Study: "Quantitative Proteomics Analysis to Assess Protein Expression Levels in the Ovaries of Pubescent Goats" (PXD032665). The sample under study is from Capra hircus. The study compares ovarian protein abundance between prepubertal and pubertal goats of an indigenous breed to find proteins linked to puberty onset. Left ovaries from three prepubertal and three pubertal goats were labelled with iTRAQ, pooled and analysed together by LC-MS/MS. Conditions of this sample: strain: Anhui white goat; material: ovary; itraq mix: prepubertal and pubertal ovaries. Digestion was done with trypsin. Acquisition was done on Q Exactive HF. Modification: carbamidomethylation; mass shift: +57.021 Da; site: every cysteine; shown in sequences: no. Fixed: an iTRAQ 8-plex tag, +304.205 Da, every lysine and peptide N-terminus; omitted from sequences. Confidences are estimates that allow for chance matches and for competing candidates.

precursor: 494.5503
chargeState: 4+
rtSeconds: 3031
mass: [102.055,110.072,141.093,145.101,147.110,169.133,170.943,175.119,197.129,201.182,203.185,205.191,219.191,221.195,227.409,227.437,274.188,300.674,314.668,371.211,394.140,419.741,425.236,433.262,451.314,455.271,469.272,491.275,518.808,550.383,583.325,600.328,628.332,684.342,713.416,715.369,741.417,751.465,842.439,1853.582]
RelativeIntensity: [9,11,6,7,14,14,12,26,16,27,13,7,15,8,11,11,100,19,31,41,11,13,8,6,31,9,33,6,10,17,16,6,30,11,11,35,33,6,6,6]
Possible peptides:
1. EGHLPVVEFLVK: 0.99
Elemental formula: C79[13C]14H151N21[15N]2O23
Calculated monoisotopic mass: 1974.1764 Da
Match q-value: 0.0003
From protein: Cyclin-dependent kinase 4 inhibitor C (CDKN2C, A0A452F547)
Protein's organism: Capra hircus
Stretches of unproven order: E1-G2, F9-L10
Labelled peaks: 102.055 (E immonium) | 110.072 (H immonium) | 169.133 (int. PV-CO) | 197.129 (int. PV) | 314.668 (b3++) | 371.211 (b4++) | 419.741 (b5++) | 425.236 (int. PVVE) | 451.314 (y1) | 469.272 (b6++) | 491.275 (b2) | 518.808 (b7++) | 550.383 (y2) | 583.325 (b8++) | 600.328 (a3) | 628.332 (b3) | 713.416 (a4) | 741.417 (b4)